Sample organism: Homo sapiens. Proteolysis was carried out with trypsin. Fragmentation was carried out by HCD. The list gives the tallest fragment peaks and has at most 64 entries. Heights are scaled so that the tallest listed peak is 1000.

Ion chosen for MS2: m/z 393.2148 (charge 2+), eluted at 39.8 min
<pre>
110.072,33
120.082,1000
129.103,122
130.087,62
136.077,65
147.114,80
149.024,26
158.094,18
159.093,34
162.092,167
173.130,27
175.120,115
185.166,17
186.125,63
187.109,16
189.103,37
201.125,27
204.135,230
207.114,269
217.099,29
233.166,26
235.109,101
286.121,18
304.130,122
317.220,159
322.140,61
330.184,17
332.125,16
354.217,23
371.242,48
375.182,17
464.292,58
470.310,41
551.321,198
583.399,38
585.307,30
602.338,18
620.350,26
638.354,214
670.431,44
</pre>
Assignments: 120.08 imm(F), 129.10 y1-H2O, 130.09 y1-NH3, 147.11 y1, 186.13 y2-H2O, 187.11 y2-NH3, 204.14 y2, 207.11 a2, 217.10 b2-H2O, 235.11 b2, 304.13 b3-H2O, 317.22 y3, 322.14 b3, 464.29 y4, 551.32 y5, 638.35 y6
Best hit: FSSFLGK (99%)
Elemental formula: C38H56N8O10; Monoisotopic mass: 784.4119 Da; Precursor mass error: +4.0 ppm; Intensity explained: 75%; Backbone bonds with an ion: 6 of 6; Source protein: Integral membrane protein DGCR2/IDD (DGCR2, P98153); Location: 108-114; Stretches of unproven order: none